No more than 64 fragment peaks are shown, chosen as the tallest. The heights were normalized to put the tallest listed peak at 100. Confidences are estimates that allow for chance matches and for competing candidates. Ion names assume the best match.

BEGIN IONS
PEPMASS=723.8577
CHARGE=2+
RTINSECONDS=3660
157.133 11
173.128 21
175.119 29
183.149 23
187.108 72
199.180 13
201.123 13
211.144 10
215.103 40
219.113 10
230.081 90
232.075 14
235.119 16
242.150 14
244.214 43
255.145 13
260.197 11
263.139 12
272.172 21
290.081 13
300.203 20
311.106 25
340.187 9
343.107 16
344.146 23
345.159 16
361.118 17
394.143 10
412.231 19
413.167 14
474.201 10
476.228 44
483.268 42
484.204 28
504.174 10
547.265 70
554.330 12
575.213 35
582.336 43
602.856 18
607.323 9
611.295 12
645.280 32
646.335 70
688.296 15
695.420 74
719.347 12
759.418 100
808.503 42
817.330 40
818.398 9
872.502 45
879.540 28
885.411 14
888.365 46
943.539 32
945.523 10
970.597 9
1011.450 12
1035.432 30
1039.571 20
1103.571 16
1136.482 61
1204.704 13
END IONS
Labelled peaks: 175.119: y1 +R | 272.172: y2 +P | 476.228: y4 +GM(ox) | 547.265: y5 +A | 646.335: y6 +V | 759.418: y7 +L | 872.502: y8 +I | 943.539: y9 +A | 1103.571: y10 +C(cam) | 215.103: b2 +DV | 344.146: b3 +E | 504.174: b4 +C(cam) | 575.213: b5 +A | 688.296: b6 +I | 255.145: y2-NH3 | 412.231: y4-CH4SO | 483.268: y5-CH4SO | 582.336: y6-CH4SO | 695.420: y7-CH4SO | 808.503: y8-CH4SO | 879.540: y9-CH4SO | 1039.571: y10-CH4SO | 187.108: a2 | 343.107: int. EC(cam)A-H2O | 345.159: int. C(cam)AI | 361.118: int. EC(cam)A | 474.201: int. EC(cam)AI
Candidate sequences:
#1 DVEC(cam)AILVAGM(ox)PR - 0.99
Elemental formula: C60H103N17O20S2
Bond coverage: 10 of 12
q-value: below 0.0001
Observed mass: 1445.701 Da
Another precursor seems to contribute: YM(ox)TFAGDYC(cam)FR/2 at m/z 723.79, with 311.106: b2 | 645.280: y4 | 817.330: y6 | 888.365: y7 | 1035.432: y8 | 1136.482: y9

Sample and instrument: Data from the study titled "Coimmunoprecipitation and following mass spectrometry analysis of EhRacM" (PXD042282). The specimen is from Entamoeba histolytica HM-1:IMSS. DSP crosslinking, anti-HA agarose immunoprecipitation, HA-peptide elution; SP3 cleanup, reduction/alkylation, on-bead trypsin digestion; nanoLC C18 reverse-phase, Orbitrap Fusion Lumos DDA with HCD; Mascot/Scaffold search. Sample conditions: strain: HM-1:IMSS; material: trophozoites; genotype: HA-EhRacM overexpression; treatment: DSP crosslinking; medium: BIS medium; extract: anti-HA co-immunoprecipitation eluate. Digestion of the proteins employed trypsin. Analysis was carried out on Orbitrap Fusion Lumos.